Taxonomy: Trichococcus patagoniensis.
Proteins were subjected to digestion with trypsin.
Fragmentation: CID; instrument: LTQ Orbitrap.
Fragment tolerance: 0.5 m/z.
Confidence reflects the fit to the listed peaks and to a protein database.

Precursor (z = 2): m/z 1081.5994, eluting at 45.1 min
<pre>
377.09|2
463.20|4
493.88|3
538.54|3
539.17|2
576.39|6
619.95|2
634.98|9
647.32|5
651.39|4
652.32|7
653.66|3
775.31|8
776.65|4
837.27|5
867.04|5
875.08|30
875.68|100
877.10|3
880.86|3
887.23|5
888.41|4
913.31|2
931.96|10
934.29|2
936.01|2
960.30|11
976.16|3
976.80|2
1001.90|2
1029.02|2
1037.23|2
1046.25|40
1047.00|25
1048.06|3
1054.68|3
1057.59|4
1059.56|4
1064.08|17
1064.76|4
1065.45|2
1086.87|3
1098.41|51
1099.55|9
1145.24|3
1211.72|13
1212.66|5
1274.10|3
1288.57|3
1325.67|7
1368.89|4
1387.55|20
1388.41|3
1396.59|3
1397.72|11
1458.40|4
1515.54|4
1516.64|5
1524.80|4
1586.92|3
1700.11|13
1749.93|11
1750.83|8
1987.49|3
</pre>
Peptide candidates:
1) EIGIPQQANIPLIGAAIQC[Carbamidomethyl]R - 0.99
Bonds covered: 12 of 19; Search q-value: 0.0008; Organism: Trichococcus patagoniensis; Observed mass: 2161.184 Da
Ions assigned:
m/z 463.20: y3+
m/z 576.39: y4+
m/z 647.32: y5+
m/z 775.31: y7+
m/z 1098.41: y10+
m/z 1211.72: y11+
m/z 1325.67: y12+
m/z 1396.59: y13+
m/z 1524.80: y14+
m/z 1749.93: y16+
m/z 875.68: y16++
m/z 931.96: y17++
m/z 960.30: y18++
m/z 837.27: b8+
m/z 1387.55: b13+
m/z 1586.92: b16+
m/z 1700.11: b17+
m/z 934.29: b9-NH3+
m/z 1046.25: b10-H2O+
m/z 1099.55: y10+ 13C
m/z 1212.66: y11+ 13C
m/z 1388.41: b13+ 13C
m/z 1750.83: y16+ 13C